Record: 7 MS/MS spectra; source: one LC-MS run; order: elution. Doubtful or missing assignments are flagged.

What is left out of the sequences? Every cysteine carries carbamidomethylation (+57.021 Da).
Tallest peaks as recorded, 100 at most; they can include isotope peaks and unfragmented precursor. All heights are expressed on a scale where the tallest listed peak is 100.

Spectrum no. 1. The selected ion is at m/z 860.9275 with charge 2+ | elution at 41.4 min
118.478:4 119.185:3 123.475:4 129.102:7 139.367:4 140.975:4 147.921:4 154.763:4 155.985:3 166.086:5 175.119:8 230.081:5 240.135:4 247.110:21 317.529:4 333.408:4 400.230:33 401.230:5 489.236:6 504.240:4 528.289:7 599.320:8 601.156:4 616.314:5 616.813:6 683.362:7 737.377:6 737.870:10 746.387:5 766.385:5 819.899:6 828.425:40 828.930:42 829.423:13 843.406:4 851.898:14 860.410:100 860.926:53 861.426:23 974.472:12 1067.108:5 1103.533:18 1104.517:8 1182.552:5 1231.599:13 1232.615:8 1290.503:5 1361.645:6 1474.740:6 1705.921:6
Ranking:
* VM(ox)IEKENNFAQPGAR as its M+1 isotope - near certain, 99%
Modifications: oxidation on M2 | Molecular formula: C73H118N22O24S | Residues whose order the peaks leave open: V1-M2, I3-E4, P12-A14
Ions assigned: 175.119 [y1]; 400.230 [y4]; 528.289 [y5]; 599.320 [y6]; 1103.533 [y10]; 1231.599 [y11]; 616.314 [y11^2]; 737.377 [y13^2]; 247.110 [b2]; 489.236 [b4]; 746.387 [b6]; 974.472 [b8]; 843.406 [b7-17]; 1104.517 [b9-17]; 828.425 [precursor-64^2]; 851.898 [precursor-17^2]; 401.230 [y4 isotope]; 616.813 [y11^2 isotope]; 828.930 [precursor-64^2 isotope]

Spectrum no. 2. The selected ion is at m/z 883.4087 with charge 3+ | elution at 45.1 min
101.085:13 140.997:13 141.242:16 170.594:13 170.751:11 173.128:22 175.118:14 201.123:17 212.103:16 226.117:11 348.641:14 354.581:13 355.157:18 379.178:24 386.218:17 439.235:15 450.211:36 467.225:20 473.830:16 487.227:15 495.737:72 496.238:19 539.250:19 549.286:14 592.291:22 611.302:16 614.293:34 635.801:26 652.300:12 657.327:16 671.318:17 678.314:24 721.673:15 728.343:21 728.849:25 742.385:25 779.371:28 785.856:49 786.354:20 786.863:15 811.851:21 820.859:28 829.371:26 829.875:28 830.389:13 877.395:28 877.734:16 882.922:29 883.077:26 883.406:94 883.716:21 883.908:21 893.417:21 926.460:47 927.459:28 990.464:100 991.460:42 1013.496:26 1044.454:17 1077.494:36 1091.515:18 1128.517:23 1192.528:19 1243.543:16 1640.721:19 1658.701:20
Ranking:
* SLEHFKPQESSANDSPNTEVAGM(ox)R as its M+1 isotope - near certain, 99%
Modifications: oxidation on M23 | Molecular formula: C109H171N33O42S | Residues whose order the peaks leave open: S1-L2, E3-H4, P7-S10, G22-M23
Ions assigned: 175.118 [y1]; 379.178 [y3]; 450.211 [y4]; 549.286 [y5]; 678.314 [y6]; 779.371 [y7]; 893.417 [y8]; 990.464 [y9]; 495.737 [y9^2]; 1077.494 [y10]; 539.250 [y10^2]; 1192.528 [y11]; 201.123 [b2]; 467.225 [b4]; 614.293 [b5]; 742.385 [b6]; 592.291 [b10^2]; 635.801 [b11^2]; 671.318 [b12^2]; 728.343 [b13^2]; 785.856 [b14^2]; 829.371 [b15^2]; 926.460 [y9-64]; 487.227 [y9-17^2]; 1013.496 [y10-64]; 1128.517 [y11-64]; 1640.721 [b15-17]; 820.859 [b15-17^2]; 173.128 [a2]; 877.395 [precursor-17^3]; 212.103 [internal PN]; 226.117 [internal PQ]; 496.238 [y9^2 isotope]; 728.849 [b13^2 isotope]; 786.354 [b14^2 isotope]; 829.875 [b15^2 isotope]; 877.734 [precursor-17^3 isotope]; 927.459 [y9-64 isotope]; 991.460 [y9 isotope]

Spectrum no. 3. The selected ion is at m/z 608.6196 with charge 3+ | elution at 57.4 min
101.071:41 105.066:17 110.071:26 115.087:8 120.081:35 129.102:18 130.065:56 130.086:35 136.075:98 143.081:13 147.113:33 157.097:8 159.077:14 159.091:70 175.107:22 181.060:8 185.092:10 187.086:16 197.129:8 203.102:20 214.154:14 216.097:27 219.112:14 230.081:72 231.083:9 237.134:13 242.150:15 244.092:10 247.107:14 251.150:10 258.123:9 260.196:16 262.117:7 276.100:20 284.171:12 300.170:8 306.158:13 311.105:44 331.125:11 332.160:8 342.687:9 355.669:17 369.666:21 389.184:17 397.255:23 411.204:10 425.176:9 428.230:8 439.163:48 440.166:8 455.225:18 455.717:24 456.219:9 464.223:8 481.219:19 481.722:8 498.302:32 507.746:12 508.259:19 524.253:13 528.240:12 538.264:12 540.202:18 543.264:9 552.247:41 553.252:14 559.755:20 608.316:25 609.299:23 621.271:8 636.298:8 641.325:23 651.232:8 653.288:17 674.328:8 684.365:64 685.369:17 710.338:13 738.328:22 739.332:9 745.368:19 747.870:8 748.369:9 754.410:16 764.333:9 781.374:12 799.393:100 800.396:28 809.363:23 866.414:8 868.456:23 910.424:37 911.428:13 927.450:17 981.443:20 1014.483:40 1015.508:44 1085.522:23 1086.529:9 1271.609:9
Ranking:
* YM(ox)QLWASQDGETHIK as its M+1 isotope - near certain, 99%
Modifications: oxidation on M2 | Molecular formula: C80H119N21O26S | Residues whose order the peaks leave open: Y1-M2, G10-E11
Ions assigned: 147.113 [y1]; 260.196 [y2]; 397.255 [y3]; 498.302 [y4]; 684.365 [y6]; 342.687 [y6^2]; 799.393 [y7]; 927.450 [y8]; 1014.483 [y9]; 507.746 [y9^2]; 1085.522 [y10]; 543.264 [y10^2]; 1271.609 [y11]; 636.298 [y11^2]; 311.105 [b2]; 439.163 [b3]; 552.247 [b4]; 738.328 [b5]; 809.363 [b6]; 129.102 [y1-18]; 130.086 [y1-17]; 781.374 [y7-18]; 910.424 [y8-17]; 455.225 [y8-18^2]; 455.717 [y8-17^2]; 747.870 [y13-18^2]; 247.107 [b2-64]; 674.328 [b5-64]; 745.368 [b6-64]; 524.253 [a4]; 159.077 [internal AS]; 214.154 [internal QL-28]; 216.097 [internal SQ]; 242.150 [internal QL]; 244.092 [internal QD]; 251.150 [internal HI]; 258.123 [internal WA]; 276.100 [internal M(ox)Q]; 300.170 [internal LW]; 331.125 [internal SQD]; 389.184 [internal M(ox)QL]; 425.176 [internal GETH]; 428.230 [internal QLW]; 101.071 [imm. Q]; 110.071 [imm. H]; 136.075 [imm. Y]; 159.091 [imm. W]; 440.166 [b3 isotope]; 456.219 [y8-17^2 isotope]; 553.252 [b4 isotope]; 685.369 [y6 isotope]; 739.332 [b5 isotope]; 748.369 [y13-18^2 isotope]; 800.396 [y7 isotope]; 911.428 [y8-17 isotope]; 1086.529 [y10 isotope]

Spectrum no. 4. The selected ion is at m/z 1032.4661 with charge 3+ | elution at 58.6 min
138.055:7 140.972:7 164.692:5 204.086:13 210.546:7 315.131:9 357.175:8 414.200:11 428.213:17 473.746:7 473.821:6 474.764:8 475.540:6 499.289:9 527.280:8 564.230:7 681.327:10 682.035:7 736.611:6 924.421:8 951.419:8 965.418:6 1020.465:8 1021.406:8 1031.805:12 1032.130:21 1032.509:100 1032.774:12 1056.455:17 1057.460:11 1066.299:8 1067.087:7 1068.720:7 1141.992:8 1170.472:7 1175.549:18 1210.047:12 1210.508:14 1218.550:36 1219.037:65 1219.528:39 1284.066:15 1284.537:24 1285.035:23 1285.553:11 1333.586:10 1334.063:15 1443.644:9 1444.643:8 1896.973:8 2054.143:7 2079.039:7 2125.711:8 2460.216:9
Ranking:
* IENAVMPGHEYGN(deam)THGTGATPYDANTGRY as its M+1 isotope - likely, 75%
* IENAVMPGHEYGNTHGTGATPYDANTGRY as its M+2 isotope - long shot, 15%
A deamidated peptide is hard to tell from a heavier isotope of the unmodified one.
Ions assigned (best match): 681.327 [y6]; 1056.455 [y9]; 1443.644 [y14]; 1141.992 [y21^2]; 1219.037 [y23^2]; 1284.537 [y24^2]; 1334.063 [y25^2]; 357.175 [b3]; 428.213 [b4]; 527.280 [b5]; 1210.508 [y23-17^2]; 315.131 [internal ENA]; 1057.460 [y9 isotope]; 1285.035 [y24^2 isotope]; 1444.643 [y14 isotope]

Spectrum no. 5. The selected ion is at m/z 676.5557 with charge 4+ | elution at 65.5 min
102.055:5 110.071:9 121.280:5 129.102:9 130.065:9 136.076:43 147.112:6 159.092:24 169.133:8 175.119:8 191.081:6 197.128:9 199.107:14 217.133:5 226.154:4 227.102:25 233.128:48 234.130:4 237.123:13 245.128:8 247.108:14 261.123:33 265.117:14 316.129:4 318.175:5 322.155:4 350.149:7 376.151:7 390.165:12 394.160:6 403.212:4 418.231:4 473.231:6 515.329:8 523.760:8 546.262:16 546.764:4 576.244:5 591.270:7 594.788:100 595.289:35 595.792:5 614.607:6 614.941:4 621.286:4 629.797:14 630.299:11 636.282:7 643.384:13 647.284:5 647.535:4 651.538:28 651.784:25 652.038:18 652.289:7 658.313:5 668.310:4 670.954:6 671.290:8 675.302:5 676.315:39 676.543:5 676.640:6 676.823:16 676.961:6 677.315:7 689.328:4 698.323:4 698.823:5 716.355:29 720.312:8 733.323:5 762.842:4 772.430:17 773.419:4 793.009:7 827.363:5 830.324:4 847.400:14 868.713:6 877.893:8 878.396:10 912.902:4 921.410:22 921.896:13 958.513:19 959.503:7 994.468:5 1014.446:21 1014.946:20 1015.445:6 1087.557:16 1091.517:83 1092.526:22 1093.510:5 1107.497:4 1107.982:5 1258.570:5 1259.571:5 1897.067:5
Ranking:
* VPEYWWSTEEHPDTPKEGSENGK as its M+1 isotope - near certain, 99%
Modifications: none | Molecular formula: C120H168N30O42 | Residues whose order the peaks leave open: P12-D13, P15-K16, G18-E20, N21-G22
Ions assigned: 147.112 [y1]; 318.175 [y3]; 591.270 [y6]; 720.312 [y7]; 473.231 [y9^2]; 523.760 [y10^2]; 1258.570 [y12]; 629.797 [y12^2]; 698.323 [y13^2]; 762.842 [y14^2]; 827.363 [y15^2]; 877.893 [y16^2]; 921.410 [y17^2]; 614.607 [y17^3]; 1014.446 [y18^2]; 1107.497 [y19^2]; 793.009 [y20^3]; 651.538 [y22^4]; 197.128 [b2]; 129.102 [y1-18]; 621.286 [y12-17^2]; 689.328 [y13-18^2]; 912.902 [y17-17^2]; 169.133 [a2]; 390.165 [internal PEY]; 576.244 [internal PEYW]; 102.055 [imm. E]; 110.071 [imm. H]; 136.076 [imm. Y]; 159.092 [imm. W]; 614.941 [y17^3 isotope]; 630.299 [y12^2 isotope]; 651.784 [y22^4 isotope]; 652.038 [y22^4 2nd isotope]; 652.289 [y22^4 3rd isotope]; 698.823 [y13^2 isotope]; 878.396 [y16^2 isotope]; 1014.946 [y18^2 isotope]; 1015.445 [y18^2 2nd isotope]; 1259.571 [y12 isotope]

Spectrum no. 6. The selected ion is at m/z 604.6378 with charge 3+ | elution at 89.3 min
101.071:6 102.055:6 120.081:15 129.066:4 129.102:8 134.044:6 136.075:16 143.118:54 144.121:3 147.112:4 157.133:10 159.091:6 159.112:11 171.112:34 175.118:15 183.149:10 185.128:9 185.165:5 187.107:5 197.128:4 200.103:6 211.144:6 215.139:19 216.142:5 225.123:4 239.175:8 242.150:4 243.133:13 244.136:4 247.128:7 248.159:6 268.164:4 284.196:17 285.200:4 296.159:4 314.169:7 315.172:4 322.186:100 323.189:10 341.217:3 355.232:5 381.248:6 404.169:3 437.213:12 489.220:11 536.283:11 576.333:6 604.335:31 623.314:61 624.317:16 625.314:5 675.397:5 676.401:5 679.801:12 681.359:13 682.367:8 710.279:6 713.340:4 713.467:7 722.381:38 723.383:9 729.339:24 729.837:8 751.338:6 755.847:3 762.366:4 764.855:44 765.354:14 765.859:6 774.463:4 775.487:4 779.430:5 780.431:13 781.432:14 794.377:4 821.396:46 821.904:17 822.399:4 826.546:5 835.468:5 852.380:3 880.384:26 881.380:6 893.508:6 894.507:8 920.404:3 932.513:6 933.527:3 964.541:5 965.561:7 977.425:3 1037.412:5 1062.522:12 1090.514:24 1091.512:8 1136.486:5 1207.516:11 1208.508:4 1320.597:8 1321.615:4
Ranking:
* GILAVCDEPLVSVDFR with a sodium ion in place of a proton (+21.982 Da) (unlocalised) - very likely, 90%
Ions assigned: 175.118 [y1]; 322.186 [y2]; 437.213 [y3]; 536.283 [y4]; 623.314 [y5]; 722.381 [y6]; 835.468 [y7]; 932.513 [y8]; 679.801 [y11^2]; 729.339 [y12^2]; 764.855 [y13^2]; 821.396 [y14^2]; 171.112 [b2]; 284.196 [b3]; 355.232 [b4]; 751.338 [b7]; 880.384 [b8]; 977.425 [b9]; 1090.514 [b10]; 755.847 [y13-18^2]; 143.118 [a2]; 1062.522 [a10]; 157.133 [internal LA-28]; 159.112 [internal VS-28]; 183.149 [internal PL-28]; 185.128 [internal LA]; 187.107 [internal VS]; 211.144 [internal PL]; 102.055 [imm. E]; 120.081 [imm. F]; 144.121 [a2 isotope]; 285.200 [b3 isotope]; 323.189 [y2 isotope]; 624.317 [y5 isotope]; 723.383 [y6 isotope]; 729.837 [y12^2 isotope]; 765.354 [y13^2 isotope]; 765.859 [y13^2 2nd isotope]; 821.904 [y14^2 isotope]; 822.399 [y14^2 2nd isotope]; 881.380 [b8 isotope]; 1091.512 [b10 isotope]

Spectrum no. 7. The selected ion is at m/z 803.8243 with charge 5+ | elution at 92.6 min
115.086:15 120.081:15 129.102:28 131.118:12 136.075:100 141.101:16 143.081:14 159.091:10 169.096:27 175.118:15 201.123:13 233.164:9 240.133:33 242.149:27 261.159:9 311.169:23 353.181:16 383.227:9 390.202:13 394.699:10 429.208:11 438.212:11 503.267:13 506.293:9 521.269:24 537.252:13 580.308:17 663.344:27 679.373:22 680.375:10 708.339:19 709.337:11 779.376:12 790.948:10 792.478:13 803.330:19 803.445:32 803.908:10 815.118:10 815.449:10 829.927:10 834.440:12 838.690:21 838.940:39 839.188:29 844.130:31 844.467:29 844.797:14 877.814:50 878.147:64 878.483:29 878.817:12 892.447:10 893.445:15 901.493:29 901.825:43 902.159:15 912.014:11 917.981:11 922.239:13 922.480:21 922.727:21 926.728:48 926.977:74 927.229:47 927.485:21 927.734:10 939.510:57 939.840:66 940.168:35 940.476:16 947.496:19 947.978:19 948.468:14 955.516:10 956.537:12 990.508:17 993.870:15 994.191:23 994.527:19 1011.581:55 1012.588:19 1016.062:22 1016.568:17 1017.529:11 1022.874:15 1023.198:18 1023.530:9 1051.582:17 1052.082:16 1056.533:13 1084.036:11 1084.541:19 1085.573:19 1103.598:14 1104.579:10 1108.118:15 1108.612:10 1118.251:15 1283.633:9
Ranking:
* AAPAPPSAPSTSYNATSEVLAHAIEIQEAKPEEAIAILR as its M+1 isotope - very likely, 95%
Modifications: none | Molecular formula: C177H285N47O59 | Residues whose order the peaks leave open: P5-A8, S10-T11, E18-V19, H22-A23, I24-E25, I26-K30, P31-L38
Ions assigned: 175.118 [y1]; 1011.581 [y9]; 506.293 [y9^2]; 790.948 [y14^2]; 912.014 [y16^2]; 1016.062 [y18^2]; 1051.582 [y19^2]; 1108.118 [y20^2]; 815.118 [y22^3]; 844.130 [y23^3]; 877.814 [y24^3]; 901.493 [y25^3]; 939.510 [y26^3]; 993.870 [y27^3]; 1022.874 [y28^3]; 1085.573 [y30^3]; 143.081 [b2]; 240.133 [b3]; 311.169 [b4]; 663.344 [b8]; 948.468 [b11]; 115.086 [a2]; 353.181 [internal APPS]; 521.269 [internal PAPPSA]; 136.075 [imm. Y]; 815.449 [y22^3 isotope]; 844.467 [y23^3 isotope]; 844.797 [y23^3 2nd isotope]; 878.147 [y24^3 isotope]; 878.483 [y24^3 2nd isotope]; 878.817 [y24^3 3rd isotope]; 901.825 [y25^3 isotope]; 902.159 [y25^3 2nd isotope]; 939.840 [y26^3 isotope]; 940.168 [y26^3 2nd isotope]; 1012.588 [y9 isotope]; 1016.568 [y18^2 isotope]; 1052.082 [y19^2 isotope]; 1108.612 [y20^2 isotope]

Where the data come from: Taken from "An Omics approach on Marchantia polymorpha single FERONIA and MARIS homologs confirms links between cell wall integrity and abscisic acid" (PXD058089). Source species: Marchantia polymorpha. The sample: run type: fraction series; material: thallus with rhizoids; pooled conditions: Tak-1, Tak-2, Mpfer-1, Mpmri-1; extract: strong cation exchange fractionation; fraction: SCX fraction 8. Protease: trypsin. Measured on Q Exactive Plus (HCD).